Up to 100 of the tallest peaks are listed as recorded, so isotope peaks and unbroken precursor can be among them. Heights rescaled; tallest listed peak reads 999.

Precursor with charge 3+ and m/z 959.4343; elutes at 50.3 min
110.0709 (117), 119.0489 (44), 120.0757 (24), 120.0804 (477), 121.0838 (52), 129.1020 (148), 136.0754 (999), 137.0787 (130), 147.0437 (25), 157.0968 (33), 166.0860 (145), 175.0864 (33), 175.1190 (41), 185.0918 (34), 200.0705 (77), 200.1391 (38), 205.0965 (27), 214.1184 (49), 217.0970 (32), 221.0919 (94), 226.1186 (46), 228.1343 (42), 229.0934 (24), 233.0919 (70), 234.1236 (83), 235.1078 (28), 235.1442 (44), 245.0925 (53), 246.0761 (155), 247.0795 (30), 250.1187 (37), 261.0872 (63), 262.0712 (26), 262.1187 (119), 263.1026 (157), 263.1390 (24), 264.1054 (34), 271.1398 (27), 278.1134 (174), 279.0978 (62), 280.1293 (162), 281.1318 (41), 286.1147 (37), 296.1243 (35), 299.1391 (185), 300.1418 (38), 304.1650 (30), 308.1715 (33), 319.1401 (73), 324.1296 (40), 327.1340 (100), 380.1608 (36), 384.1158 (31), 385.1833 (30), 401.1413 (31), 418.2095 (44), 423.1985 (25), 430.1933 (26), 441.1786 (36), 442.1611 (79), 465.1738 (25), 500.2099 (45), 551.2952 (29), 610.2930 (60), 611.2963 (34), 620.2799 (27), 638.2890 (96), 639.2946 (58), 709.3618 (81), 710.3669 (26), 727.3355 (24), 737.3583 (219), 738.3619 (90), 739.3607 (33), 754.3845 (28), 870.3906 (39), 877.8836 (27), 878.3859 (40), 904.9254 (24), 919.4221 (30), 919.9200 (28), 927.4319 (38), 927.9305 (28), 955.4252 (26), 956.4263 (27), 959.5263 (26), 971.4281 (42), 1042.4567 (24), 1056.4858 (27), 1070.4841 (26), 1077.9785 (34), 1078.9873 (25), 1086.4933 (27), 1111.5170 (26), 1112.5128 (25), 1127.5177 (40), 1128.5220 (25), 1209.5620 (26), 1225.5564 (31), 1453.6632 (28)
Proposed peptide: KAESSNVESGETLSTMDEM(ox)ENSKLPF
How sure: doubtful
Alternative assignments: KAESSNVESGETLSTM(ox)DEMENSKLPF, doubtful
Localization is not certain.
Neutral mass: 2875.281 Da
Identified fragments for the leading candidate: 120.0804: Imm-F; 166.0860: y1; 121.0838: Imm-F 13C; 971.4281: b10-H2O; 200.1391: b2; 1225.5564: y10; 423.1985: b8(2+); 263.1390: y2

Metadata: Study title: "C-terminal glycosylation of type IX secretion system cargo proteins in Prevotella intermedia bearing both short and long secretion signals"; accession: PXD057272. The material is from Prevotella intermedia ATCC 25611 = DSM 20706. Sample details: strain: ATCC 25611; medium: brain-heart infusion and tryptic soy broth with hemin, vitamin K and cysteine; time: 24 h growth. enzyme=trypsin. The instrument used was Orbitrap Fusion Lumos.